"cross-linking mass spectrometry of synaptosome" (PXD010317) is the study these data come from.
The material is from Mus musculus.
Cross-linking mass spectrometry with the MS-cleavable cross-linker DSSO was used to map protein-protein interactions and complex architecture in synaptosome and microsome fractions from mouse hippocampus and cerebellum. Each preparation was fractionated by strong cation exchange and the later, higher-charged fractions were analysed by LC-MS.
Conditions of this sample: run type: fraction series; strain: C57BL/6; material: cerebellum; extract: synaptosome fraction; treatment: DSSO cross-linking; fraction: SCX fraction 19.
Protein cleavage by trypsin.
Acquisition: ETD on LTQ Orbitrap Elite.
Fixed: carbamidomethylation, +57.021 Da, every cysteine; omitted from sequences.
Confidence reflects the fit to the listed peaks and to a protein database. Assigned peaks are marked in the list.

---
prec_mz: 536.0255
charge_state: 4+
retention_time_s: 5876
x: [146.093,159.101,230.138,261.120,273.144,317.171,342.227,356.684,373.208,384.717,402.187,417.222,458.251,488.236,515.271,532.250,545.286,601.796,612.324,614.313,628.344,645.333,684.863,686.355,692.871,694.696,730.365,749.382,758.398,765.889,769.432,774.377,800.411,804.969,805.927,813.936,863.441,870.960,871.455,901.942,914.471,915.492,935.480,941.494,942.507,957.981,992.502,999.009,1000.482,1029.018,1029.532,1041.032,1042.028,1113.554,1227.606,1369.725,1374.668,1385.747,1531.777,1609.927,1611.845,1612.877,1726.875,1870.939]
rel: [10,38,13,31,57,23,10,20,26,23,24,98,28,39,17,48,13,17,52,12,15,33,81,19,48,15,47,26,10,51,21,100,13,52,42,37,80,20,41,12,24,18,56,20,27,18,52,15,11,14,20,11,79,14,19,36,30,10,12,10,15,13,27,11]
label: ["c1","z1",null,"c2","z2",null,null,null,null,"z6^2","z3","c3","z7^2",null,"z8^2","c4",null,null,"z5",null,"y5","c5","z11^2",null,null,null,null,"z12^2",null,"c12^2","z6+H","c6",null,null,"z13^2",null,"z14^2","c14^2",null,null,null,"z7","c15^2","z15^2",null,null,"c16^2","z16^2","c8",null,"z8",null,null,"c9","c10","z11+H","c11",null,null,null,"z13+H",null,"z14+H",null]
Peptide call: QDRDLEEPINFRLPENR
Match confidence: firm, 99%
Modifications: none; Molecular formula: C91H145N29O31; Monoisotopic mass: 2140.0661 Da; Share of listed intensity explained: 64%; Protein: Interleukin-1 receptor accessory protein (Il1rap, Q61730); Protein's organism: Mus musculus; Residues the ladder does not order: E7-P8, L13-P14